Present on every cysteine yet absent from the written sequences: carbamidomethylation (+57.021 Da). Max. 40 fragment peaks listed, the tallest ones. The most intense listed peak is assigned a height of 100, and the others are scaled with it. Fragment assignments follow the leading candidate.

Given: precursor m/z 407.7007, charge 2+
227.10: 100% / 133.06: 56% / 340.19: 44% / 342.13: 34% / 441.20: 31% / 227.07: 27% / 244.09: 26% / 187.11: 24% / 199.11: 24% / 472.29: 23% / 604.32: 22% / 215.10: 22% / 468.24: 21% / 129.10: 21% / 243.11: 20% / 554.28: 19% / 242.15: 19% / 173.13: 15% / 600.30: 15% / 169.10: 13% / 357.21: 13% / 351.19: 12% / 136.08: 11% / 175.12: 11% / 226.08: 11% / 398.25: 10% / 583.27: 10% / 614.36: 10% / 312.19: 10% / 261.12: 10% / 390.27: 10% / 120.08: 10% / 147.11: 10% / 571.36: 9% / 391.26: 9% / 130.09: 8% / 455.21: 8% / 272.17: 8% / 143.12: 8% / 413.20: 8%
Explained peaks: 133.06 is y1, 261.12 is y2, 600.30 is y5, 215.10 is b2, 441.20 is b4, 554.28 is b5, 243.11 is y2-H2O, 244.09 is y2-NH3, 583.27 is y5-NH3, 187.11 is a2, 413.20 is a4, 340.19 is int PEI, 342.13 is int DPE, 455.21 is int DPEI, 468.24 is int PEIQ
First choice: VDPEIQN (strong)
Mods: none | Monoisotopic mass: 813.3868 Da | Error: -0.0 ppm | Share of listed intensity explained: 45% | Protein: Keratin, type II cytoskeletal 2 epidermal (KRT2, P35908) | Protein positions: 167-173 | Precursor neutral mass: 813.387 Da | Termini: one end was not made by the enzyme | Order taken from the database: V1-D2, P3-E4

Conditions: This one is from Lodderomyces parapsilosis CDC317. The protease used was trypsin. Data were collected on Q Exactive.